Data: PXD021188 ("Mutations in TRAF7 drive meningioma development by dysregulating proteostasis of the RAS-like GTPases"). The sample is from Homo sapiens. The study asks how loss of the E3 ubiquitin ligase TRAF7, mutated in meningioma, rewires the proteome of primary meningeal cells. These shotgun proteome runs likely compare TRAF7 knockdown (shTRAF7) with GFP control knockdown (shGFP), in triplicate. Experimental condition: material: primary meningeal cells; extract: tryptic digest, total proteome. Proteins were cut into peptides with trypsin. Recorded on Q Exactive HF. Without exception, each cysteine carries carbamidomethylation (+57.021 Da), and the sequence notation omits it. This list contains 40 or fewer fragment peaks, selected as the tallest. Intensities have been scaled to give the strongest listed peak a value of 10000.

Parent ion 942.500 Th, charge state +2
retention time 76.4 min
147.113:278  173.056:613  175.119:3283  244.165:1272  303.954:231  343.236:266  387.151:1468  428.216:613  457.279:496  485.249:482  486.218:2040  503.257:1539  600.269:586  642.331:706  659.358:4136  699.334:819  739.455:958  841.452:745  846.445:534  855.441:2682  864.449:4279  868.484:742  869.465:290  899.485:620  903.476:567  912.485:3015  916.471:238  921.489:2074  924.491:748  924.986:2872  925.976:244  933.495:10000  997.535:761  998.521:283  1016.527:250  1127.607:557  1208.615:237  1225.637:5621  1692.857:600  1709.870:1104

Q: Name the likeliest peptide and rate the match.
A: RIQLVEEELDRAQER (prob. 99%)

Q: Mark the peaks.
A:
* 175.119 = y1
* 503.257 = y4
* 659.358 = y5
* 1016.527 = y8
* 864.449 = y14(2+)
* 739.455 = b6
* 868.484 = b7
* 997.535 = b8
* 1225.637 = b10
* 1709.870 = b14
* 855.441 = b14(2+)
* 485.249 = y4-H2O
* 642.331 = y5-NH3
* 869.465 = y7-H2O
* 1208.615 = b10-NH3
* 1692.857 = b14-NH3
* 846.445 = b14-H2O(2+)
* 933.495 = precursor-H2O(2+)

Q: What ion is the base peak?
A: m/z 933.495 is labelled precursor-H2O(2+), which refers to the whole peptide after loss of water.

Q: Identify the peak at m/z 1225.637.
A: At m/z 1225.637 the ion is b10, which denotes the first 10 residues (RIQLVEEELD), charge 1+.

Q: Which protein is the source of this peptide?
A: Tropomyosin beta chain (TPM2, P07951), residues 91 to 105 (shared; other genes: 3).